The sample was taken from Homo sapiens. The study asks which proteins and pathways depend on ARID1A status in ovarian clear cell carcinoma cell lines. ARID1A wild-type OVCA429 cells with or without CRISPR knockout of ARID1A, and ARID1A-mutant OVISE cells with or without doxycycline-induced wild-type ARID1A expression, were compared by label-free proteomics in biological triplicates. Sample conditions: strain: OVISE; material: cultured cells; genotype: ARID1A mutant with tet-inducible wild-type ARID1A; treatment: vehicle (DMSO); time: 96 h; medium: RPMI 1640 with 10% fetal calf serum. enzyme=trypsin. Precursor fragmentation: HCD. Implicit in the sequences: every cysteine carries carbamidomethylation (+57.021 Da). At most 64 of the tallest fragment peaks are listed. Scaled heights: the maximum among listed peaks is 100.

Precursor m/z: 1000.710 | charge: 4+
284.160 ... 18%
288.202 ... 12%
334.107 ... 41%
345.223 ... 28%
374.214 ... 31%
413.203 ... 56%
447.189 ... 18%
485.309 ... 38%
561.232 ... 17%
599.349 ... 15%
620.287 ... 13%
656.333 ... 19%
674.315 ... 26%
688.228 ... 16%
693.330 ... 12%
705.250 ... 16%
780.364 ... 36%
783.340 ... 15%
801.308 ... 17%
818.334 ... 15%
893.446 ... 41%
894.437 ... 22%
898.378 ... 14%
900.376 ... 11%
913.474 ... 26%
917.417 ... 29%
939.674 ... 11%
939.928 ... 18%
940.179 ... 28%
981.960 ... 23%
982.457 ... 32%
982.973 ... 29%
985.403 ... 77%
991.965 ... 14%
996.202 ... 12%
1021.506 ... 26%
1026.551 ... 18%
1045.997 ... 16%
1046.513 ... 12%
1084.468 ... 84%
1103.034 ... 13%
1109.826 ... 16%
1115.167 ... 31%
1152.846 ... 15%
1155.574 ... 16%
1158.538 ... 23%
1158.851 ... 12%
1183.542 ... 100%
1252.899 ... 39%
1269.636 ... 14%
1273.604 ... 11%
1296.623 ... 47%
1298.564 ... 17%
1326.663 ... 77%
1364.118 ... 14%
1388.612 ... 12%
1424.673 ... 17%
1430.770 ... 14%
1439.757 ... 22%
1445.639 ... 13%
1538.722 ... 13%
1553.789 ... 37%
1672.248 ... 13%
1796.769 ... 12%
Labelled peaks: 374.21 y3 | 693.33 y6 | 780.36 y7 | 893.45 y8 | 1021.51 y9 | 917.42 y17(2+) | 981.96 y18(2+) | 1046.00 y19(2+) | 1672.25 y29(2+) | 1115.17 y29(3+) | 939.67 y33(4+) | 656.33 b6 | 1273.60 b11 | 1388.61 b12 | 898.38 b15(2+) | 1364.12 b24(2+) | 996.20 precursor-NH3(4+) | 284.16 int. PSV | 413.20 int. PSVE | 939.93 y33(4+) M+1 | 940.18 y33(4+) M+2 | 982.46 y18(2+) M+1
Shortlist:
- DKPSVEPVEEYDYEDLKESSNSVSNHQLSGFDQAR at M+1 [0.80]
- DKPSVEPVEEYDYEDLKESSNSVSN[Deamidated]HQLSGFDQAR [0.05]
Source protein: HBS1-like protein (HBS1L, Q9Y450)
Protein positions: 46-80
Precursor neutral mass: 3998.811 Da (M+1 peak)